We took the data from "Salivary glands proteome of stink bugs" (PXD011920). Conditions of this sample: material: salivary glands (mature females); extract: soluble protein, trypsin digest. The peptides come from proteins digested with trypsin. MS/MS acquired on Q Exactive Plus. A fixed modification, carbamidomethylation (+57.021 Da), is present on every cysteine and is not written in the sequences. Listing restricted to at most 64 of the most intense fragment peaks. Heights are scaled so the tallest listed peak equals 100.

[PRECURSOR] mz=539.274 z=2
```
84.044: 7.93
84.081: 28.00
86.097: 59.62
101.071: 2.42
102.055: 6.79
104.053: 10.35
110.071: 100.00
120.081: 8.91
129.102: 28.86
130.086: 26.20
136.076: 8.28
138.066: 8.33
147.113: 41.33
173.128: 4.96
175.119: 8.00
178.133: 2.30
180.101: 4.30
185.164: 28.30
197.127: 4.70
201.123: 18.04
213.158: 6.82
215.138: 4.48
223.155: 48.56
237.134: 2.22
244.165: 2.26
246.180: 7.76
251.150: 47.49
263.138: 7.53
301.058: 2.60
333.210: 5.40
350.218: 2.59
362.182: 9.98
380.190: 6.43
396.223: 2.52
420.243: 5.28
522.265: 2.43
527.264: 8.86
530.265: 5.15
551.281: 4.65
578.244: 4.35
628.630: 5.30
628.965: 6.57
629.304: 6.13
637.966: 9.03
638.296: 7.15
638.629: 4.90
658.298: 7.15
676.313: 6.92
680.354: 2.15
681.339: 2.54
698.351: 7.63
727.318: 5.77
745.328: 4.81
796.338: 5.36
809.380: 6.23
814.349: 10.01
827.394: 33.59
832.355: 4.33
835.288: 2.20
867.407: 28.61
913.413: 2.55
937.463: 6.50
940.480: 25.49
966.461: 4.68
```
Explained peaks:
* 84.044 = immonium E-H2O
* 84.081 = immonium K-NH3
* 86.097 = immonium L/I
* 102.055 = immonium E
* 104.053 = immonium M
* 110.071 = immonium H
* 120.081 = immonium F
* 129.102 = y1-H2O
* 130.086 = y1-NH3
* 147.113 = y1
* 223.155 = a2
* 246.180 = y2
* 251.150 = b2
* 333.210 = y3
* 362.182 = b3-H2O
* 380.190 = b3
* 420.243 = y4
* 527.264 = b4
* 530.265 = p-H2O^2+
* 551.281 = y5
* 658.298 = b5
* 698.351 = y6
* 727.318 = b6-H2O
* 745.328 = b6
* 809.380 = y7-H2O
* 814.349 = b7-H2O
* 827.394 = y7
* 832.355 = b7
* 913.413 = b8-H2O
* 940.480 = y8
Interpretation: HLEFMSSVK
Match confidence: confident
Modified residues: none
Elemental formula: C48H76N12O14S
Theoretical neutral mass: 1076.5325 Da
Intensity explained: 72%
Cleavages seen: 8 of 8
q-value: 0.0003
Observed mass: 1076.533 Da
Residues the ladder does not order: none